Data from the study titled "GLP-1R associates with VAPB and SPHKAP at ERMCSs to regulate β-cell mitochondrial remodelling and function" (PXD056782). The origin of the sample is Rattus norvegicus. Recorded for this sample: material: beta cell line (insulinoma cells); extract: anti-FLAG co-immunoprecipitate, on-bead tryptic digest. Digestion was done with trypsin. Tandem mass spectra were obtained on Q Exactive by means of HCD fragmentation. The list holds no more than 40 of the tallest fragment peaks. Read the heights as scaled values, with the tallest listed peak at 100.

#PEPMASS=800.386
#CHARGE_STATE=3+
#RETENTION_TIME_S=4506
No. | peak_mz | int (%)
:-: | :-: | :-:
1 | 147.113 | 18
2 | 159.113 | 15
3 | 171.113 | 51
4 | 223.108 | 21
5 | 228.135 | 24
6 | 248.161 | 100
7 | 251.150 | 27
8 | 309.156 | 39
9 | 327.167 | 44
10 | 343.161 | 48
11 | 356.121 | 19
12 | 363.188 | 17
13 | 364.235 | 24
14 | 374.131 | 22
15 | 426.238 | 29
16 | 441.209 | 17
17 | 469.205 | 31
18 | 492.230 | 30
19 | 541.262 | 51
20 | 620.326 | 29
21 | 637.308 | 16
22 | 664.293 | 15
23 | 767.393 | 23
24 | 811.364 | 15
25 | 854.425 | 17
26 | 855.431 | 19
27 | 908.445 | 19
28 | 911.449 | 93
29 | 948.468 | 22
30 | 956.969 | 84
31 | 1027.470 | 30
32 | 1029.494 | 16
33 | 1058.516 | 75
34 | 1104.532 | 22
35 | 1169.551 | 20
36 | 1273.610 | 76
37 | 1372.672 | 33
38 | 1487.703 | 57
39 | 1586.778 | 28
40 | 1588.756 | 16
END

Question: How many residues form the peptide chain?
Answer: 23 residues.

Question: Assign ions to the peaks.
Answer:
* 248.161 = y2
* 911.449 = y8
* 956.969 = y17^2
* 1273.610 = y11
* 1058.516 = y9
* 1487.703 = y13
* 541.262 = int PTQVD
* 171.113 = b2
* 343.161 = b4
* 327.167 = int PTQ
* 309.156 = int PTQ-18
* 1372.672 = y12
* 469.205 = b6-18
* 492.230 = y4
* 1027.470 = b11
* 426.238 = int PTQV
* 620.326 = y5
* 1586.778 = y14
* 228.135 = b3
* 767.393 = y6
* 1169.551 = y10-17
* 908.445 = y16^2
* 147.113 = y1
* 854.425 = y7
* 363.188 = y3
* 637.308 = y11^2

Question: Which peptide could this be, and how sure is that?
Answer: LGGDGSPTQVDVSQFGSFKEDTK (0.99)